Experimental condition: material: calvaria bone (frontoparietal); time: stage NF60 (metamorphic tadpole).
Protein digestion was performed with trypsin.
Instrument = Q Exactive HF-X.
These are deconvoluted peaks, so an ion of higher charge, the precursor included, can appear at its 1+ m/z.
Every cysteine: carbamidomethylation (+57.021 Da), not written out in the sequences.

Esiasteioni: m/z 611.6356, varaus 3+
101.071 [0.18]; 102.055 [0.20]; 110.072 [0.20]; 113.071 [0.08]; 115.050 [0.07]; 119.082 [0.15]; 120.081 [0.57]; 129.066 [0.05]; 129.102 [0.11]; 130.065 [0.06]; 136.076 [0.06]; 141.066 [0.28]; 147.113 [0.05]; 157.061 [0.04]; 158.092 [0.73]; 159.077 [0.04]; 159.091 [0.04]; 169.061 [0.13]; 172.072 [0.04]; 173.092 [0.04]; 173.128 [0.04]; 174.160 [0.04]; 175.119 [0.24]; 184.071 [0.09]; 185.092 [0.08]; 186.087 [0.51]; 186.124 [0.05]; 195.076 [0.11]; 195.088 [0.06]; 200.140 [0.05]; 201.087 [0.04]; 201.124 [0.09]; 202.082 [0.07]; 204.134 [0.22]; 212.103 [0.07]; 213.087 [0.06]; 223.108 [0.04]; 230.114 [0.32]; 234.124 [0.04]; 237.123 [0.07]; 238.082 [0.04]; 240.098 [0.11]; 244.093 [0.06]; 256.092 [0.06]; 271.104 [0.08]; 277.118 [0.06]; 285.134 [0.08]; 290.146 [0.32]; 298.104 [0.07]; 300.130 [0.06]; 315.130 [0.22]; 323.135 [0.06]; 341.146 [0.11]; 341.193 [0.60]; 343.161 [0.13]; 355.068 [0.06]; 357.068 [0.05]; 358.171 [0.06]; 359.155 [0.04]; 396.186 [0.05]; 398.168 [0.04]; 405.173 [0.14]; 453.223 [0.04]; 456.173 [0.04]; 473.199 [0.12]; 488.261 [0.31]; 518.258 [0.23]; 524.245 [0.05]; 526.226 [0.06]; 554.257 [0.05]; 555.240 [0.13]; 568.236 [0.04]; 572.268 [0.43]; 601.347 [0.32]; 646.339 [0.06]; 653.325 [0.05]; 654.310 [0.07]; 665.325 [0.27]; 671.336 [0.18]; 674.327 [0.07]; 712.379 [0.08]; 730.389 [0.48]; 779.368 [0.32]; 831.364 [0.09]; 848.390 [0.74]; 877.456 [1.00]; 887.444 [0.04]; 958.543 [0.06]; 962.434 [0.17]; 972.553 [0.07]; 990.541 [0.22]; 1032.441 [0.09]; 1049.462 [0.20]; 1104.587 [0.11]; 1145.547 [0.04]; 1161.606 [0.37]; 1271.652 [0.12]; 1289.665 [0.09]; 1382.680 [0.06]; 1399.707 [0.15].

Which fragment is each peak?
101.071 (imm(Q)), 102.055 (imm(E)), 110.072 (imm(H)), 120.081 (imm(F)), 129.102 (y1-H2O), 147.113 (y1), 158.092 (a2), 169.061 (b2-NH3), 172.072 (internal GN), 173.092 (internal AE-CO), 186.087 (b2), 186.124 (y2-H2O), 195.088 (internal HG), 201.087 (internal AE), 204.134 (y2), 212.103 (internal TQ-H2O), 230.114 (internal TQ), 277.118 (internal FE), 285.134 (internal FH), 298.104 (b3-NH3), 300.130 (internal QGN), 315.130 (b3), 341.146 (internal ETQ-H2O), 341.193 (y3), 358.171 (internal TQQ), 359.155 (internal ETQ), 398.168 (b4-H2O), 488.261 (y4), 526.226 (b5-H2O), 601.347 (y5), 712.379 (y6-H2O), 730.389 (y6), 877.456 (y7), 990.541 (y8), 1104.587 (y9), 1161.606 (y10), 1271.652 (y11-H2O), 1289.665 (y11), 1399.707 (y12-H2O)

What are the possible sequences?
NAETQQGNIFELFHGK, probability 0.99

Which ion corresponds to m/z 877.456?
The signal at m/z 877.456 corresponds to y7, namely the last 7 residues (FELFHGK), charge 1+.

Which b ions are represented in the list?
b2 and b3.

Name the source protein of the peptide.
LOC495373 protein (serpind1.S, Q4KLF2), residues 91 to 106; the same sequence is also encoded elsewhere (other genes: 2).

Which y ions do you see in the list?
y1, y2, y3, y4, y5, y6, y7, y8, y9, y10 and y11.